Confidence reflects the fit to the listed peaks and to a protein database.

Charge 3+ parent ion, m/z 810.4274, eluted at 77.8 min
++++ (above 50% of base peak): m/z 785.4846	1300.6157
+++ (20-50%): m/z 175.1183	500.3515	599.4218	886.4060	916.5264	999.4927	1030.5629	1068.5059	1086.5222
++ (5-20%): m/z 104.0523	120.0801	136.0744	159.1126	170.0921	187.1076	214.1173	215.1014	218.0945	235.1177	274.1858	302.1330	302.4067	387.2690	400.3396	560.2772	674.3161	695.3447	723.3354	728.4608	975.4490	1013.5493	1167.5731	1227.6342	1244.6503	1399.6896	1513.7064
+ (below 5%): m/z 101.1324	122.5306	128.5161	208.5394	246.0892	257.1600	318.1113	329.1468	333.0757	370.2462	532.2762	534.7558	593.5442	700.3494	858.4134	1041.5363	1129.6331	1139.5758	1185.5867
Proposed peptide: [Gln->pyro-Glu]-QTIPHYYLSVDVNMGEVLLVR (prob. 90%)
PTMs: cyclisation to pyroglutamate on the N-terminus
Chemical formula: C111H173N27O32S
Theoretical neutral mass: 2428.2461 Da
Precursor mass error: +5.9 ppm
Explained intensity: 91%
Residues the ladder does not order: Q1-H5
Labelled peaks:
785.4846	y7
1300.6157	b11
1030.5629	y9
916.5264	y8
999.4927	b8
599.4218	y5
886.4060	b7
1068.5059	b9-H2O
175.1183	y1
500.3515	y4
1086.5222	b9
723.3354	b6
187.1076	internal SV
728.4608	y6
215.1014	internal VD
387.2690	y3
302.1330	internal SVD
1167.5731	b10-H2O
560.2772	b5
1013.5493	y9-NH3
1399.6896	b12
274.1858	y2
1244.6503	y11
235.1177	internal PH
218.0945	internal NM-CO
1227.6342	y11-NH3
214.1173	internal VN
674.3161	internal PHYYL
695.3447	a6
159.1126	internal SV-CO
104.0523	imm(M)
1513.7064	b13
136.0744	imm(Y)
257.1600	y2-NH3
246.0892	internal NM
858.4134	a7
318.1113	internal MGE
1185.5867	b10
329.1468	internal DVN
1129.6331	y10
534.7558	b9-H2O^2
370.2462	y3-NH3
700.3494	b12^2

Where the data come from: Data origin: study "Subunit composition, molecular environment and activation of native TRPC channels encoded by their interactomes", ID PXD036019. The study's record names Mus musculus and Rattus norvegicus. Sample conditions: material: brain plasma membrane-enriched fraction; genotype: TRPC1 knockout; treatment: affinity purification with anti-TRPC1 antibodies (1A+1B); extract: solubilised in ComplexioLyte CL-91. Digestion of the proteins employed trypsin.